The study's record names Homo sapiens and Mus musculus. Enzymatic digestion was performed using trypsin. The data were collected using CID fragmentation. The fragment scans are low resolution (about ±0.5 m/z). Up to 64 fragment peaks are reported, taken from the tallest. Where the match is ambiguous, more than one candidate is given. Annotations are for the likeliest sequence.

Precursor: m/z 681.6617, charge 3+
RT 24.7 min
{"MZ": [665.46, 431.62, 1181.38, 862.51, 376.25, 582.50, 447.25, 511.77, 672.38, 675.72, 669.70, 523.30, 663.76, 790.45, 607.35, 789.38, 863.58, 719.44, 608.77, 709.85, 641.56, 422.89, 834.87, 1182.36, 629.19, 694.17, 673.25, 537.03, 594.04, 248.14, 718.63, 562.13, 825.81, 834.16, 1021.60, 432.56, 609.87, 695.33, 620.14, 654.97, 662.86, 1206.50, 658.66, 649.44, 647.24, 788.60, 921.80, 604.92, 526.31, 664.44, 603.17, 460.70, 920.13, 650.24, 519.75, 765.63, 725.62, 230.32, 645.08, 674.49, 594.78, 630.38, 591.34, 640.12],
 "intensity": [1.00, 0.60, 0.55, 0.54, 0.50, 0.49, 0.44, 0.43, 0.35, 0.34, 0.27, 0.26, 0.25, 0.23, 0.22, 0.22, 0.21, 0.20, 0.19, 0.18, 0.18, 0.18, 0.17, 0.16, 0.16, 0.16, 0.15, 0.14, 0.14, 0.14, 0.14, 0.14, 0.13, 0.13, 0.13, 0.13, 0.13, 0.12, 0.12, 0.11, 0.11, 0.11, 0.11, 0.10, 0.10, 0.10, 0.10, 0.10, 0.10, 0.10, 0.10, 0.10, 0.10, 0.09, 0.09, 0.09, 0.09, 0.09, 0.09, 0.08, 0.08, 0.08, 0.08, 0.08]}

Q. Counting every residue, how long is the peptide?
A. 14 residues.

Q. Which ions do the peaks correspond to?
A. 376.25 [y1]; 431.62 [y6++]; 447.25 [y2]; 562.13 [y8++]; 582.50 [b8-H2O++]; 591.34 [b8++]; 607.35 [y3]; 640.12 [b9++]; 709.85 [b11-H2O++]; 725.62 [y11++]; 862.51 [y6]; 863.58 [y6 isotope]; 1021.60 [b7]; 1181.38 [b8]; 1182.36 [b8 isotope]

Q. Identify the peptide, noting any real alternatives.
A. [TMT6plex]-SYNPNDTC[Carbamidomethyl]PASC[Carbamidomethyl]AK[TMT6plex]
Est. probability: 99%

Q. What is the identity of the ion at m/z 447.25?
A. That's y2 at m/z 447.25, in other words the last 2 residues (AK), charge 1+.